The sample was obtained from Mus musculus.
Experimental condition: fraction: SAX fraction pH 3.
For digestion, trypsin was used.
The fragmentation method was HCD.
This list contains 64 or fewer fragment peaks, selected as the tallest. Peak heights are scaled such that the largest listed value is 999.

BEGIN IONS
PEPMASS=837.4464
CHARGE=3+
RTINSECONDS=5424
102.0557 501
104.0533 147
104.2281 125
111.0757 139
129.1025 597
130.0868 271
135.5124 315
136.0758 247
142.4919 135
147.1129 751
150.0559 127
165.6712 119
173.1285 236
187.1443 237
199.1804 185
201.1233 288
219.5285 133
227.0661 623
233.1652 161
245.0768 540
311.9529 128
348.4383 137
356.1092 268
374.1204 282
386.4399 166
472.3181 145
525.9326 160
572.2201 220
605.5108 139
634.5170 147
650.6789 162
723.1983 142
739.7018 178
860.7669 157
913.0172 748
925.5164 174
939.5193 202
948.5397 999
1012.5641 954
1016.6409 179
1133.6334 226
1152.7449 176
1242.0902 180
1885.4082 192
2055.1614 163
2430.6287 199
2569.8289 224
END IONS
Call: EDELQAALLRAEEEGGARAQLLK
Match confidence: probable
Modified residues: none | Elemental formula: C106H180N32O38 | Calculated monoisotopic mass: 2509.3136 Da | Intensity explained: 54% | Organism: Mus musculus | Observed mass: 2509.317 Da | Order not shown by the fragments: E1-D2, A7-Q20
Peak identities:
mz,ion
102.0557,a1
129.1025,y1-H2O
130.0868,y1-NH3
147.1129,y1
187.1443,y3^2
227.0661,b2-H2O
245.0768,b2
356.1092,b3-H2O
374.1204,b3
913.0172,y17^2
948.5397,y18^2
1012.5641,y19^2
1133.6334,y21^2